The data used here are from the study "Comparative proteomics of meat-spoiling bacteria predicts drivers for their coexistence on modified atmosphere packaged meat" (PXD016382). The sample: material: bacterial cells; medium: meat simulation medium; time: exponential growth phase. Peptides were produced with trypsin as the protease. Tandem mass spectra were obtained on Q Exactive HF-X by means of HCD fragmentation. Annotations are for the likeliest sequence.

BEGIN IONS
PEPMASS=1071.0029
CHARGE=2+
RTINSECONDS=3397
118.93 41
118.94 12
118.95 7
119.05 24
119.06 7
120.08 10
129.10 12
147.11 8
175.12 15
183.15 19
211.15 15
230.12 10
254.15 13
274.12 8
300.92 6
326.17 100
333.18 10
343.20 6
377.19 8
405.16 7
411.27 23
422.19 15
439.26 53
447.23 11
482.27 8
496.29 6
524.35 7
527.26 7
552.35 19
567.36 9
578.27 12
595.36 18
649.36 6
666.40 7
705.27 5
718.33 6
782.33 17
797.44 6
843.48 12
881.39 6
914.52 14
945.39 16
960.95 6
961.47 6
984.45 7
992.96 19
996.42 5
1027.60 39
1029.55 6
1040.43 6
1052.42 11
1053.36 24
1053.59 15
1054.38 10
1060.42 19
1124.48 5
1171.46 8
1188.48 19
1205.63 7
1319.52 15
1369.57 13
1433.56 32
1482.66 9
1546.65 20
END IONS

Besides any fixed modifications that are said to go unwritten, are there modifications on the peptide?
Yes. Modification(s): oxidation on M14.

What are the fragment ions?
{"y1 +K": 147.11, "y3 +GE": 333.18, "y4 +N": 447.23, "y5 +M": 578.27, "y7 +GM(+15.99)": 782.33, "y8 +Y": 945.39, "y9 +D": 1060.42, "y10 +Q": 1188.48, "y11 +M": 1319.52, "y12 +N": 1433.56, "y13 +I": 1546.65, "y17++": 992.96, "b3 +GVP": 254.15, "b5 +LD": 482.27, "b6 +I": 595.36, "y7-CH4SO": 718.33, "y8-CH4SO": 881.39, "y9-CH4SO": 996.42, "y10-CH4SO": 1124.48, "y10-NH3": 1171.46, "y12-CH4SO": 1369.57, "y13-CH4SO": 1482.66, "y17-CH4SO++": 960.95, "y17-NH3++": 984.45, "a2": 129.10, "a6": 567.36, "int PLD": 326.17, "int PLDI": 439.26, "int PLDII": 552.35, "int PLDIIN": 666.40}

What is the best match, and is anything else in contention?
GVPLDIINMQDYGM(+15.99)MNGEK [strong]

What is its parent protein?
PTS sugar transporter subunit IIB (RAK27_08300, A0AAW9JYT5, Carnobacterium maltaromaticum), residues 77 to 95.

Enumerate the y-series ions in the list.
y1, y3, y4, y5, y7, y8, y9, y10, y11, y12, y13 and y17.

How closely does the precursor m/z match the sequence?
The calculated value is m/z 1070.9892, and the resulting error is +12.8 ppm.